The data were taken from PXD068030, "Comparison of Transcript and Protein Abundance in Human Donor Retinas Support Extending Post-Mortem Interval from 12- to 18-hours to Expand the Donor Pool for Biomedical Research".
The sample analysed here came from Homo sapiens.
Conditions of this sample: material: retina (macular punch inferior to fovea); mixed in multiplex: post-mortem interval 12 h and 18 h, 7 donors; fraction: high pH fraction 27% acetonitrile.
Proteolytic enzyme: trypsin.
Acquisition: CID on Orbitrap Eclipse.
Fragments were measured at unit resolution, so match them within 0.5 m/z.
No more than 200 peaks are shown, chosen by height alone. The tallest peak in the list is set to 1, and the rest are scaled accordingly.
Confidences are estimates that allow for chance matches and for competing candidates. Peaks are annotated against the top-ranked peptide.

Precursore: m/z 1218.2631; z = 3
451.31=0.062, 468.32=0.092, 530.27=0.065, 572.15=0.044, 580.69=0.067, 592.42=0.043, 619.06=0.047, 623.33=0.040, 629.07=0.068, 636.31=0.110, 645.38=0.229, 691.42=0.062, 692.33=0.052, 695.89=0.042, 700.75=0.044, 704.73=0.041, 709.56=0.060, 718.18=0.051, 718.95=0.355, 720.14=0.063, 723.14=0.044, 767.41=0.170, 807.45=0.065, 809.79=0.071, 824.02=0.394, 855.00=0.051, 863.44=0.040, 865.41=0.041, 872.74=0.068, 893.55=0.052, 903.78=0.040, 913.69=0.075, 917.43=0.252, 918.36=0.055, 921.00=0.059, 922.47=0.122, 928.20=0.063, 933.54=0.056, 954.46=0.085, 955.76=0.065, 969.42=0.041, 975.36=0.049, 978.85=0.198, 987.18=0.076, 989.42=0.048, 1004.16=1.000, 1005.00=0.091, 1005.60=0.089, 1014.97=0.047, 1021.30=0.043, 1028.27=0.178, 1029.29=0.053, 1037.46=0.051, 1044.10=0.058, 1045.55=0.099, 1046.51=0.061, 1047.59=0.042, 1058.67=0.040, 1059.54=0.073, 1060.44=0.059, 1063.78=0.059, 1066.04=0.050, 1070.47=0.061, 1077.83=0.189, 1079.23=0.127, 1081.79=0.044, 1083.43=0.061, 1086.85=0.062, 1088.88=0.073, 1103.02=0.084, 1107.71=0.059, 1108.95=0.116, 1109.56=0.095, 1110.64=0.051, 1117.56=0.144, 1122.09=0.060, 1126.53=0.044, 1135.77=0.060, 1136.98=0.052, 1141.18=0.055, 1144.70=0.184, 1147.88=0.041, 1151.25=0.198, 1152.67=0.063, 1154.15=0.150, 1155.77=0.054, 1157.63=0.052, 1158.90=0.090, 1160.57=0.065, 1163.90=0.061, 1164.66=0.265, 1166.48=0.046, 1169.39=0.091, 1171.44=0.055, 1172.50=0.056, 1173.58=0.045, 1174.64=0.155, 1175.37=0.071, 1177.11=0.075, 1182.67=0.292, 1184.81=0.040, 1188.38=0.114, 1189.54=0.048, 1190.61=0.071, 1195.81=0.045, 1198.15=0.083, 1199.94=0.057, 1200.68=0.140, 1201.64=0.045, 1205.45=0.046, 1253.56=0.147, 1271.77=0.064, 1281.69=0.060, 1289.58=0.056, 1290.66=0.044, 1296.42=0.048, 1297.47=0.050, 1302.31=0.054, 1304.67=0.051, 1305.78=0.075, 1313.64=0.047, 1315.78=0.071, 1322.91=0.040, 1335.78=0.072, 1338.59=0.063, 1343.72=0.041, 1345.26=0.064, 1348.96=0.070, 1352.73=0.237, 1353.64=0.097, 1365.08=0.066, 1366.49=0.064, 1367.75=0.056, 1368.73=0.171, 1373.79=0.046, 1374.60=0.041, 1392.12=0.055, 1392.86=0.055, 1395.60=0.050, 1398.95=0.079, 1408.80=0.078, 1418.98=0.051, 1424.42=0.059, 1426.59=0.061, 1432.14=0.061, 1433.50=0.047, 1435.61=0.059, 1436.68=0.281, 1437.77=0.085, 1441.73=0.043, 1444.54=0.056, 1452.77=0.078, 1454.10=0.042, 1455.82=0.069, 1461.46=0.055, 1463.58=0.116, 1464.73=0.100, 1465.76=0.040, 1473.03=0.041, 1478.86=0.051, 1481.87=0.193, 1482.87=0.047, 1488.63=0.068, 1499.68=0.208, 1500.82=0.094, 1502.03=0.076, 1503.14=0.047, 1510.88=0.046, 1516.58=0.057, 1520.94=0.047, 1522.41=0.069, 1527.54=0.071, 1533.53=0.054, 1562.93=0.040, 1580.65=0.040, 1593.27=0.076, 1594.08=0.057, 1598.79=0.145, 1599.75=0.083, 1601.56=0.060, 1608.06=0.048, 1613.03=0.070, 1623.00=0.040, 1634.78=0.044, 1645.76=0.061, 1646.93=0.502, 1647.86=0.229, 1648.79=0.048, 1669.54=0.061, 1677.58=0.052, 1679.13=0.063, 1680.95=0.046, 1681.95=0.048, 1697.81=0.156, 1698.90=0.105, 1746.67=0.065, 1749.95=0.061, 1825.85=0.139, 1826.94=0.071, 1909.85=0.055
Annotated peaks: 468.32 = b1, 645.38 = b8++, 691.42 = y6, 718.95 = b9++, 767.41 = b10++, 807.45 = b4, 824.02 = b11++, 917.43 = y8, 918.36 = y8 M+1, 922.47 = b5, 978.85 = b14++, 1004.16 = y17++, 1028.27 = b15++, 1045.55 = y9, 1046.51 = y9 M+1, 1059.54 = b6, 1077.83 = b16++, 1108.95 = y19++, 1151.25 = b17++, 1160.57 = b7, 1182.67 = y20++, 1205.45 = y10, 1352.73 = y11, 1353.64 = y11 M+1, 1368.73 = b20++, 1436.68 = b9, 1437.77 = b9 M+1, 1481.87 = b22++, 1499.68 = y12, 1500.82 = y12 M+1, 1598.79 = y13, 1599.75 = y13 M+1, 1646.93 = b25++ or b11, 1697.81 = y14, 1698.90 = y14 M+1, 1909.85 = y16
Leading candidate: [TMTpro]-YPLEDHTEFPLPPDVVFFC[Carbamidomethyl]QPEGC[Carbamidomethyl]LSVR
Posterior probability: 0.99
Close rivals: none found
PTMs: a TMTpro tag on the N-terminus, carbamidomethylation on C19 and carbamidomethylation on C24; Elemental formula: C161[13C]7H247N37[15N]2O48S2; Intensity explained: 39%; Bonds covered: 18 of 27; Organism: Homo sapiens; Order not fixed by the main ion series: P2-E4, P13-D14, P21-E22, G23-R28